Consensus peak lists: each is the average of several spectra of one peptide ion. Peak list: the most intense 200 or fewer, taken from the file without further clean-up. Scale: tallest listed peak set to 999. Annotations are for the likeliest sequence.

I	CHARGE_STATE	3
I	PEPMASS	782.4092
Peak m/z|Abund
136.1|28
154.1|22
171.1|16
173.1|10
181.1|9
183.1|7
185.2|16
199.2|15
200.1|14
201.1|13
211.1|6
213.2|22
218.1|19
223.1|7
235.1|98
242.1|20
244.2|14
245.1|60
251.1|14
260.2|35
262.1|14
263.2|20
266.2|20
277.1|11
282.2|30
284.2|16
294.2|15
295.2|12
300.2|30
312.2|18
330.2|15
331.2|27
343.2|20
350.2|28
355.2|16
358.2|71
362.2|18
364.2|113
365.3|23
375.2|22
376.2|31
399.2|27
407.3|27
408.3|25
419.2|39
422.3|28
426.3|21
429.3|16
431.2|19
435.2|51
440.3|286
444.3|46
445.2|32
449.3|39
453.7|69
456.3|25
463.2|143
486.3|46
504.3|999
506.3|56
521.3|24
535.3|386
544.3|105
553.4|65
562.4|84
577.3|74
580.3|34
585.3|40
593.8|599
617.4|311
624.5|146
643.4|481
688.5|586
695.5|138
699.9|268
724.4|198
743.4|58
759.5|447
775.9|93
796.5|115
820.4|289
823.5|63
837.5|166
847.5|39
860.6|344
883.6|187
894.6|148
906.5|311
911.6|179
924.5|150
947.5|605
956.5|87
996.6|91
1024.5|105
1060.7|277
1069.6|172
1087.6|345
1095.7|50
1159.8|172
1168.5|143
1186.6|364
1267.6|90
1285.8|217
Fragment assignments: y2 260.2 | y3 407.3 | y4 504.3 | y5 617.4 | y6 688.5 | y7 759.5 | y8 860.6 | y9 947.5 | y10 1060.7 | y11 1159.8 | y11(2+) 580.3 | b2 235.1 | b3 364.2 | b4 463.2 | b5 577.3 | b6 724.4 | b7 837.5 | b8 924.5 | b9 1087.6 | b9(2+) 544.3 | b10 1186.6 | b10(2+) 593.8 | b11 1285.8 | b11(2+) 643.4 | b12(2+) 699.9 | b13(2+) 743.4 | y4-H2O 486.3 | b8-H2O 906.5 | b9-H2O 1069.6 | b10-H2O 1168.5 | b11-H2O 1267.6 | a4 435.2 | b7-NH3 or b15-H2O(2+) 820.4 | imm Y 136.1 | b3 isotope 365.3
Proposed peptide: SM[+15.9949]EVNFLSYVVLSTAALPM[+15.9949]LK
Confidence in the match: 0.99
Monoisotopic mass: 2344.2058 Da | Explained intensity: 71% | Protein: 11-beta-hydroxysteroid dehydrogenase 1 (Hsd11b1, P16232) | Taxon: Rattus norvegicus | Order not fixed by the main ion series: S1-M2, L20-K21

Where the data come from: The biological material was derived from Rattus norvegicus. How were the ions fragmented? By CID. Fragments were measured at unit resolution, so match them within 0.5 m/z.